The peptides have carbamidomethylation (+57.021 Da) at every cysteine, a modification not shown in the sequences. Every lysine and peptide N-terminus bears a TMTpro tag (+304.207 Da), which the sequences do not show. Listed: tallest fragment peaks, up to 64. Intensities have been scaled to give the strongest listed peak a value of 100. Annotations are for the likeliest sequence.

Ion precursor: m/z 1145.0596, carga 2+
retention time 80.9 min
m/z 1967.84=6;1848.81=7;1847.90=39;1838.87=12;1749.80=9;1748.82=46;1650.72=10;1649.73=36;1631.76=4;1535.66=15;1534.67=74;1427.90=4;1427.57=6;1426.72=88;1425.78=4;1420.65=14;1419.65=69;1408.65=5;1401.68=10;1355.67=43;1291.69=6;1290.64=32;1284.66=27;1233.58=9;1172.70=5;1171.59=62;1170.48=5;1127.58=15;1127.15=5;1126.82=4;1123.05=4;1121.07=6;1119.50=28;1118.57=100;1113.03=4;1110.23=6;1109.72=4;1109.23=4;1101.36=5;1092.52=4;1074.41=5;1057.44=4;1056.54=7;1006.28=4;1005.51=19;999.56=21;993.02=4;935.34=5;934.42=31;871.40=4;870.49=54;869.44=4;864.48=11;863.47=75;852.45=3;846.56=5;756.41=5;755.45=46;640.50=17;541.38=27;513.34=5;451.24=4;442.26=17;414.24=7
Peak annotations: 414.24 is a1; 442.26 is b1; 451.24 is y3; 513.34 is a2; 541.38 is b2; 640.50 is b3; 755.45 is b4; 756.41 is b4 isotope; 852.45 is b5-H2O; 863.47 is y6; 864.48 is y6 isotope; 870.49 is b5; 871.40 is b5 isotope; 934.42 is y7; 935.34 is y7 isotope; 999.56 is b6; 1005.51 is y8; 1056.54 is b7; 1057.44 is b7 isotope; 1118.57 is y9; 1119.50 is y9 isotope; 1171.59 is b8; 1172.70 is b8 isotope; 1233.58 is y10; 1284.66 is b9; 1290.64 is y11; 1291.69 is y11 isotope; 1355.67 is b10; 1401.68 is y12-H2O; 1408.65 is b11-H2O; 1419.65 is y12; 1420.65 is y12 isotope; 1426.72 is b11; 1427.57 is b11 isotope; 1534.67 is y13; 1535.66 is y13 isotope; 1631.76 is y14-H2O; 1649.73 is y14; 1650.72 is y14 isotope; 1748.82 is y15; 1749.80 is y15 isotope; 1838.87 is b14; 1847.90 is y16; 1848.81 is y16 isotope; 1967.84 is b15
Top candidate: HVVDDEGDLAAPWEEFR
P(correct): 99%
PTMs: only the fixed ones
Molecular formula: C96[13C]7H150N24[15N]2O33
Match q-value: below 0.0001
Protein: YbjN domain-containing protein (KY5_4245, A0A291QCS2)
Protein's organism: Streptomyces formicae

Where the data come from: Sample origin: Streptomyces formicae. Experimental condition: material: whole-cell biomass; medium: SFM agar; time: 5 days growth. Proteins were proteolysed with trypsin. The peptide ions were fragmented by CID; the mass spectrometer was Orbitrap Eclipse. Expect fragment mass errors of up to 0.5 m/z.